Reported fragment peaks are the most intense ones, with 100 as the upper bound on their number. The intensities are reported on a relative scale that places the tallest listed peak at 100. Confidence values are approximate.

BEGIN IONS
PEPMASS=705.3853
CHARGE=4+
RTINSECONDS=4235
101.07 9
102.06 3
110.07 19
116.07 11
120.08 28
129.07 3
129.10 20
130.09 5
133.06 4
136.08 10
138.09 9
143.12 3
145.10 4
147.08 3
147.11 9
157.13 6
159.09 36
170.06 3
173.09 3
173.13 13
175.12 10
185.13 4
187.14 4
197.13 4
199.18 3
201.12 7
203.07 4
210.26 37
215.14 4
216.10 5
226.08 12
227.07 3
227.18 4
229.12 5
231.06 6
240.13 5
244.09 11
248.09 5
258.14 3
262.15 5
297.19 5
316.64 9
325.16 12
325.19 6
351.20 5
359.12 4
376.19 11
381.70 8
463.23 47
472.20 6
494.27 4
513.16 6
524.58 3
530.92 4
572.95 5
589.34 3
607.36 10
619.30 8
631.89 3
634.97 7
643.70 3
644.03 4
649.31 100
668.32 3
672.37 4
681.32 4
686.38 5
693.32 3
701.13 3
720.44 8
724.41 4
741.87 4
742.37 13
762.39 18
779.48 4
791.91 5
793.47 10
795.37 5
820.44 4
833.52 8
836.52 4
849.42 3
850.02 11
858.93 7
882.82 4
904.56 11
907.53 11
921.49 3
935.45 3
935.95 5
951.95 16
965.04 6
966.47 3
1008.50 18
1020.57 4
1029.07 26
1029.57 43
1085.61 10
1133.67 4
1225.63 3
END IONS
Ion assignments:
mz,ion
175.12,y_1 +R
262.15,y_2 +S
376.19,y_3 +N
463.23,y_4 +S
649.31,y_5 +W
325.16,y_5^2
762.39,y_6 +I
381.70,y_6^2
201.12,b_2 +SL
258.14,b_3 +G
494.27,b_5 +VH
607.36,b_6 +L
720.44,b_7 +I
833.52,b_8 +L
904.56,b_9 +A
1133.67,b_11 +TQ
793.47,b_16^2
850.02,b_17^2 +I
907.53,b_18^2 +D
965.04,b_19^2 +D
643.70,b_19^3
1029.07,b_20^2 +Q
686.38,b_20^3
1085.61,b_21^2 +I
316.64,y_5-NH3^2
240.13,b_3-H2O
589.34,b_6-H2O
173.13,a_2
701.13,prec-NH3^4
145.10,internal-AT-CO
157.13,internal-LA-CO
173.09,internal-AT
185.13,internal-LA
199.18,internal-LI-CO
203.07,internal-DD-CO
216.10,internal-DQ-CO
227.18,internal-LI
229.12,internal-ID
231.06,internal-DD
244.09,internal-DQ
325.19,internal-PGGI
359.12,internal-DDQ
472.20,internal-IDDQ
101.07,imm Q
110.07,imm H
159.09,imm W
644.03,b_19^3 M+1
1029.57,b_20^2 M+1
Peptide matches:
#1 SLGVHLILATQKPGGIIDDQIWSNSR (confident)
Mods: none
Chemical formula: C125H204N36O38
Intensity explained: 61%
Cleavages seen: 18 of 25
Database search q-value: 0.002
Protein match: ESX secretion system protein YukB (yukB, C0SPA7)
Order taken from the database: S1-L2, V4-H5, T10-Q11, K12-I16

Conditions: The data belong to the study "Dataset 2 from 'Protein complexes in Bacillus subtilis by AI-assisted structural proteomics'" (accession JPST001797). The sample analysed here came from Bacillus subtilis subsp. subtilis str. 168. Experimental condition: strain: 168; material: cell debris (insoluble fraction); treatment: in-cell crosslinking with DSSO; fraction: SCX 10. enzyme=trypsin. Analysis was carried out on Q Exactive HF.